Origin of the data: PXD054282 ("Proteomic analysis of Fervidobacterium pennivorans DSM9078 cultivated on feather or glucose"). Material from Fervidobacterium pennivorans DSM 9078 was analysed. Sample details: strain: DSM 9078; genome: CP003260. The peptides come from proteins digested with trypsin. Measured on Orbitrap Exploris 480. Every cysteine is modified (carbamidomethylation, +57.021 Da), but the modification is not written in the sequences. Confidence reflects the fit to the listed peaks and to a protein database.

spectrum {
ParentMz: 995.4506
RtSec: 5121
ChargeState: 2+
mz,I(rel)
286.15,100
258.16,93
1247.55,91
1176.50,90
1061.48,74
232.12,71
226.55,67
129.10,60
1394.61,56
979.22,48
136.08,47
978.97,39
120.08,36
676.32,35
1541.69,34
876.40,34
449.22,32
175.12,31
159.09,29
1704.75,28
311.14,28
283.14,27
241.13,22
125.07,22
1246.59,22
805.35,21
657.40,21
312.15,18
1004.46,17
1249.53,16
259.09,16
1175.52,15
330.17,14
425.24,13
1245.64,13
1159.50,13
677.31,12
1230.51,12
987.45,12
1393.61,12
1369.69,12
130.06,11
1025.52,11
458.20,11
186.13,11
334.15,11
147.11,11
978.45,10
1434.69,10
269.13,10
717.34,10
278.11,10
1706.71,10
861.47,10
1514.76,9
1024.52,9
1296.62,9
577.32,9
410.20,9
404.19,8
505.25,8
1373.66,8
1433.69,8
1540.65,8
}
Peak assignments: {"120.08": "immonium F", "136.08": "immonium Y", "159.09": "immonium W", "175.12": "y1", "258.16": "a2", "283.14": "internal YF-28", "286.15": "b2", "311.14": "internal YF", "449.22": "b3", "458.20": "internal YFF", "505.25": "y4", "676.32": "y6", "876.40": "y8", "1004.46": "y9", "1061.48": "y10", "1176.50": "y11", "1230.51": "y12-17", "1247.55": "y12", "1394.61": "y13", "1541.69": "y14", "1704.75": "y15"}
Candidate sequences:
* WVYFFAN(+0.98)GQAEGNAQMR (confidence 98%)
Mods: deamidation on N7
Molecular formula: C90H124N24O26S
Precursor error: +1.4 ppm
Share of listed intensity explained: 55%
Bonds covered: 11 of 16
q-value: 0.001
Source protein: Pyruvate, phosphate dikinase (Ferpe_0884, H9UBV4)
Precursor neutral mass: 1988.887 Da
Residues the ladder does not order: W1-V2, A10-E11, G12-N13, A14-M16